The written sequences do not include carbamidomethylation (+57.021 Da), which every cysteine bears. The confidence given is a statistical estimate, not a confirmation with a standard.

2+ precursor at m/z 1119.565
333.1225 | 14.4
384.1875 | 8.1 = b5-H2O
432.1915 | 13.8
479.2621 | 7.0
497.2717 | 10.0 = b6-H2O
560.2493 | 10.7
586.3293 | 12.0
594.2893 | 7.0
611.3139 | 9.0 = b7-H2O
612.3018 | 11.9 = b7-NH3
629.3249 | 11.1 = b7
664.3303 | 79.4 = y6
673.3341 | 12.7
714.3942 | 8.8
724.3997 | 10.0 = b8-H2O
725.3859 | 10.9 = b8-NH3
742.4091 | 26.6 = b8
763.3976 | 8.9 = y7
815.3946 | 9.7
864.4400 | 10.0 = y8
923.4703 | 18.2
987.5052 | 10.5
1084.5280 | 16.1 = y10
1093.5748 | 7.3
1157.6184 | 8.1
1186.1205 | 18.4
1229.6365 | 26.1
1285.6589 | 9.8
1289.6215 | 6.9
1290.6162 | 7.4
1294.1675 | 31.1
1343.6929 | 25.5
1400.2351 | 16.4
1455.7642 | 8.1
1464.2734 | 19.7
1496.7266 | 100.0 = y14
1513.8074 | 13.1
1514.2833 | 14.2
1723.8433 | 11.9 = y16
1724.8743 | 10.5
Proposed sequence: AGATTLNIPDTVGYTVPSEFGK
Confidence: 90%
Modifications: none
Formula: C100H156N24O34
Theoretical neutral mass: 2237.1216 Da
Bond coverage: 7 of 21
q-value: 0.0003
Observed mass: 2237.115 Da
Stretches of unproven order: A1-L6, P9-V12, G13-Y14, P17-K22

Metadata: Source species: Nicotiana benthamiana. Conditions of this sample: material: leaf; treatment: vehicle (DMSO). Protease for the digest: trypsin. Instrument: Q Exactive; fragmentation: HCD.